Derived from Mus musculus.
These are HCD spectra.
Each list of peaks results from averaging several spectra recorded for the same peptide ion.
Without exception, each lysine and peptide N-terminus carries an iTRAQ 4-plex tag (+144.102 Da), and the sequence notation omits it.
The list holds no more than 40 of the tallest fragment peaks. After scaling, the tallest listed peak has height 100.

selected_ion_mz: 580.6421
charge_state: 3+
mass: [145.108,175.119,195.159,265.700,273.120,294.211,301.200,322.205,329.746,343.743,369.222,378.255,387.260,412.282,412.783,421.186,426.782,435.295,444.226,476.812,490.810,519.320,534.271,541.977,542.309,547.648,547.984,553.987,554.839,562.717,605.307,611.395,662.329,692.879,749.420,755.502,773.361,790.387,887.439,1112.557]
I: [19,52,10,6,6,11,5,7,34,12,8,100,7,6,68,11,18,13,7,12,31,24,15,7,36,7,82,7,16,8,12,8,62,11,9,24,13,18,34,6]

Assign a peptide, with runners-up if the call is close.
IKGVS[Phospho]PQGAIMDR - 0.99

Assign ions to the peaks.
- b5-H3PO4++, 378.255
- prec-H3PO4+++, 547.984
- y6+, 662.329
- y1+, 175.119
- y8+, 887.439
- b7-H3PO4++, 490.810
- b5-H3PO4+, 755.502
- b8-H3PO4++, 519.320
- intact tag, 145.108
- b6-H3PO4++, 426.782
- y7+, 790.387
- b9-H3PO4++, 554.839
- y4+, 534.271
- y7-NH3+, 773.361
- y5+, 605.307
- b4++, 343.743
- y12-H3PO4++, 692.879
- y3+, 421.186
- b3++, 294.211
- y8++, 444.226
- b2++, 265.700
- y2-NH3+, 273.120
- y11-H3PO4+, 1112.557

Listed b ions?
b2, b3 and b4.